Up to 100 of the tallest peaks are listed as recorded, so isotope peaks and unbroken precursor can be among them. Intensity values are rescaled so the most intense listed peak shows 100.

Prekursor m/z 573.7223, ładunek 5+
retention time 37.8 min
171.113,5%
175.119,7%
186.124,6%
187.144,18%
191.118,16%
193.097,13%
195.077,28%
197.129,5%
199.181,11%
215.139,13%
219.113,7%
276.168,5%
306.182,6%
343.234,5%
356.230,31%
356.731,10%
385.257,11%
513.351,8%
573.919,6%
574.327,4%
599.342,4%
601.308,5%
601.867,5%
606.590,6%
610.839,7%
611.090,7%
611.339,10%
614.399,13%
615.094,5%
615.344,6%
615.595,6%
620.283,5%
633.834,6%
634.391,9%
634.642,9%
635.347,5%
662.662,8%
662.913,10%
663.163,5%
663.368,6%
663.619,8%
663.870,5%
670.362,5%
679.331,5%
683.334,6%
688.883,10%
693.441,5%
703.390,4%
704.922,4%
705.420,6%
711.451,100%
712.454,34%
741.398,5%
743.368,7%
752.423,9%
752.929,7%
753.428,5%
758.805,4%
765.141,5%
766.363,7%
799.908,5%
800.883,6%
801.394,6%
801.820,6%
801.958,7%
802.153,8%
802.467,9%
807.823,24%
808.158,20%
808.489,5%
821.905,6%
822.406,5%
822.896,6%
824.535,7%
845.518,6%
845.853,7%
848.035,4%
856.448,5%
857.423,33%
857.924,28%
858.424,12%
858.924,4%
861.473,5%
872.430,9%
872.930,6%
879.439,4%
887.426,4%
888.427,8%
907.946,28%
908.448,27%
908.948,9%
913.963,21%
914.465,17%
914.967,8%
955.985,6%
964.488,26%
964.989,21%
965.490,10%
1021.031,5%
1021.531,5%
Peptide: LTLDFHTNKRIC[+57.0215]EEVAIIPTKPLR
Chance of being right: 90%
Elemental formula: C128H214N36O36S; Precursor error: +0.3 ppm; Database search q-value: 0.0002; From protein: Small ribosomal subunit protein eS17 (RpS17, P17704); Location: 24-47; Precursor neutral mass: 2863.575 Da; Order taken from the database: L1-T2, L3-E14, V15-A16, P22-L23
Assignments:
mz,ion
175.119,y1
187.144,a2
197.129,b2-H2O
215.139,b2
356.230,y6²⁺
356.731,y6²⁺ iso1
385.257,y3
513.351,y4
614.399,y5
693.441,y6-H2O
711.451,y6
712.454,y6 iso1
824.535,y7
879.439,b14²⁺
955.985,b16-NH3²⁺
964.488,b16²⁺
964.989,b16²⁺ iso1
965.490,b16²⁺ iso2
1021.031,b17²⁺
1021.531,b17²⁺ iso1

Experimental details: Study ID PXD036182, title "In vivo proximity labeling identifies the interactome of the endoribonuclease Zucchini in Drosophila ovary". The sample was taken from Drosophila melanogaster. Recorded for this sample: material: ovary; genotype: transgenic Zucchini-TurboID; treatment: bait: Zucchini-TurboID; extract: streptavidin-enriched biotinylated peptides. The digestion used trypsin. Measured on Orbitrap Eclipse (HCD).